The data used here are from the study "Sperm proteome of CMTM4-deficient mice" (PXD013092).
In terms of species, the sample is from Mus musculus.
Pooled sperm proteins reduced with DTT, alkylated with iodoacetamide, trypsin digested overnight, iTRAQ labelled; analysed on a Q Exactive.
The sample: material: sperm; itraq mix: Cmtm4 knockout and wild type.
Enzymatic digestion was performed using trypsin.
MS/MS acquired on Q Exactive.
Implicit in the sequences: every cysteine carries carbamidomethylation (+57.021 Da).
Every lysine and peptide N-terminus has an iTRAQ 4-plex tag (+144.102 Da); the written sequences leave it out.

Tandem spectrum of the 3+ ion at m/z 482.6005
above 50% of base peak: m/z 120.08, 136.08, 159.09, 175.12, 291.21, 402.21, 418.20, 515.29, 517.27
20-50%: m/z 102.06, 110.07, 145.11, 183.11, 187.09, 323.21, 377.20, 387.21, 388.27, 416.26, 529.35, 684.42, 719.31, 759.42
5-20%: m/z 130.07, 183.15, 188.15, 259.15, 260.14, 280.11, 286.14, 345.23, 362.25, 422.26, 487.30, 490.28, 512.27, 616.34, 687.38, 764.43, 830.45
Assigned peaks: 175.12 y1; 418.20 y4; 517.27 y5; 616.34 y6; 687.38 y7; 402.21 b2; 515.29 b3; 759.42 b5; 830.45 b6; 487.30 a3; 102.06 Imm-E; 120.08 Imm-F; 145.11 tag ion
Peptide: EQIPFAVVGADR
Assignment confidence: 99%
Mods: only the fixed ones | Molecular formula: C62[13C]3H104N17[15N]O19 | Theoretical neutral mass: 1444.7796 Da | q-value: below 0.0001 | Taxon: Mus musculus | Measured neutral mass: 1444.780 Da | Stretches of unproven order: E1-Q2, P4-F5, G9-D11